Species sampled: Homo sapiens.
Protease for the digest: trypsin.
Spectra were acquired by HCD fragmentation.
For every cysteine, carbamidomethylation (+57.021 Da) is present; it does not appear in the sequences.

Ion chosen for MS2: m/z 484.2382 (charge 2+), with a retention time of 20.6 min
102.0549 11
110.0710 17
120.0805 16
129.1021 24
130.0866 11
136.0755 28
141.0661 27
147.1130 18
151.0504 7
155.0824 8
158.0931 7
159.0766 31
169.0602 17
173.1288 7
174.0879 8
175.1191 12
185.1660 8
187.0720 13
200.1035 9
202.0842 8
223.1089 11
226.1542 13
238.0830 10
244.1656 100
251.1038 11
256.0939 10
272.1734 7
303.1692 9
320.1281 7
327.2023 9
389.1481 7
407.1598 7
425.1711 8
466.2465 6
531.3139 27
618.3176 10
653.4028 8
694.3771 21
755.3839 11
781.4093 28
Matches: {"[+42.0106]-GSSYSSIPK": "confident"}
PTMs: acetylation on the N-terminus
Molecular formula: C42H66N10O16
Precursor mass error: -4.1 ppm
Share of listed intensity explained: 60%
Taxon: Homo sapiens
Order not fixed by the main ion series: G1-S2, S5-I7
Matched peaks:
  147.1130 y1
  244.1656 y2
  531.3139 y5
  694.3771 y6
  781.4093 y7
  187.0720 b2
  129.1021 y1-H2O
  130.0866 y1-NH3
  226.1542 y2-H2O
  169.0602 b2-H2O
  256.0939 b3-H2O
  159.0766 a2
  223.1089 SY-CO internal
  251.1038 SY internal
  136.0755 Y immonium